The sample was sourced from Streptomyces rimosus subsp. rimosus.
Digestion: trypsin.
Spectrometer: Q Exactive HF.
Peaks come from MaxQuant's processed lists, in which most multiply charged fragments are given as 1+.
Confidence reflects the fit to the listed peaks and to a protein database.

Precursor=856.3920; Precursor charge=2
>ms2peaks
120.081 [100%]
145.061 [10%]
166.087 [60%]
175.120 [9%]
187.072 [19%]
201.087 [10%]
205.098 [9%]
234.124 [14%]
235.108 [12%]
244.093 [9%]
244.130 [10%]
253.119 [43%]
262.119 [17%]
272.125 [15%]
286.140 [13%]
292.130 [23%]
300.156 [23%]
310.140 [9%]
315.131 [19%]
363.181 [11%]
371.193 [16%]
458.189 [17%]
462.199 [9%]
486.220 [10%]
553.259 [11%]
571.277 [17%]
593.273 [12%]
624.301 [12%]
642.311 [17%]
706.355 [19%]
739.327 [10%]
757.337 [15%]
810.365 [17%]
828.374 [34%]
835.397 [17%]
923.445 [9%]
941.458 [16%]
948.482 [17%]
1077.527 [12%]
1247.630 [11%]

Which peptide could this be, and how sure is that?
DGVGELADAIAENFGSF, probability 99%

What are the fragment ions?
166.087 → y1
253.119 → y2
310.140 → y3
272.125 → b3
458.189 → b5
571.277 → b6
642.311 → b7
757.337 → b8
828.374 → b9
941.458 → b10
235.108 → y2-H2O
292.130 → y3-H2O
553.259 → b6-H2O
624.301 → b7-H2O
739.327 → b8-H2O
810.365 → b9-H2O
923.445 → b10-H2O
145.061 → a2
244.130 → a3
187.072 → internal-GE
201.087 → internal-AE
205.098 → internal-FG
234.124 → internal-NF-CO
244.093 → internal-EN
262.119 → internal-NF
286.140 → internal-VGE
300.156 → internal-GEL
315.131 → internal-AEN
371.193 → internal-GELA
462.199 → internal-AENF
120.081 → immonium F

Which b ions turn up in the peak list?
b3, b5, b6, b7, b8, b9 and b10.

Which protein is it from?
Superoxide dismutase (sodF1, A0ABY3Z643), residues 95 to 111.